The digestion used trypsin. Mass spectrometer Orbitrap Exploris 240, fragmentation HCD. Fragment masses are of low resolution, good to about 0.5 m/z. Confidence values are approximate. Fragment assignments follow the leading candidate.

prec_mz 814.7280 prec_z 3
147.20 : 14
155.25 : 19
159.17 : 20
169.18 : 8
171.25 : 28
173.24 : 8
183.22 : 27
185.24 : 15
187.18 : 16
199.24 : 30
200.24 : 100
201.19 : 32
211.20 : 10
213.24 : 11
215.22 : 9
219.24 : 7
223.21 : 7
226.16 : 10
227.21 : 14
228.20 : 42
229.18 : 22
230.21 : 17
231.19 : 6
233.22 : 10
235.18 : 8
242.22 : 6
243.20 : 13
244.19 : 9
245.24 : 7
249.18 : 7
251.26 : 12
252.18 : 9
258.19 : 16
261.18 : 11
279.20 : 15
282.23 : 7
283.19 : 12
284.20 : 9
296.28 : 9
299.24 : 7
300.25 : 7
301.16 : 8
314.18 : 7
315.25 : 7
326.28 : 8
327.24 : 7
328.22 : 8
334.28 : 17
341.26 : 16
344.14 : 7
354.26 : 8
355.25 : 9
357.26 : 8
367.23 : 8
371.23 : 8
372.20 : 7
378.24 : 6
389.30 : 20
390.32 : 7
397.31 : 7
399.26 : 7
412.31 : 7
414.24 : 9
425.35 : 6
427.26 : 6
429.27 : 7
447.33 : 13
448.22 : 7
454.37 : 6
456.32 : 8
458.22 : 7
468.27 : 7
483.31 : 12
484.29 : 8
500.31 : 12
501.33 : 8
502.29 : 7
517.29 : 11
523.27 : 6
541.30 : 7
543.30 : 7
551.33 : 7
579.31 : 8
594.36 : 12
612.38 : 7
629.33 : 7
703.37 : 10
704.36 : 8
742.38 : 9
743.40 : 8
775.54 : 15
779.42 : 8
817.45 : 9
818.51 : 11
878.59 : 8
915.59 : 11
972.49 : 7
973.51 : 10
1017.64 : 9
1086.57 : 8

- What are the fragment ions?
  147.20 is y1 +K, 389.30 is y3 +NQ, 517.29 is y4 +Q, 703.37 is y5 +W, 817.45 is y6 +N, 1017.64 is y8 +SL, 228.20 is b2 +NL, 341.26 is b3 +I, 456.32 is b4 +D, 258.19 is y2-NH3, 371.23 is y3-H2O, 211.20 is b2-NH3, 200.24 is a2, 159.17 is imm W, 390.32 is y3 13C

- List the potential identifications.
  1. NLIDFDNHLDDISLNWQNQK, confident

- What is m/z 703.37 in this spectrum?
  Assignment for m/z 703.37: y5, i.e. the last 5 residues (WQNQK), charge 1+.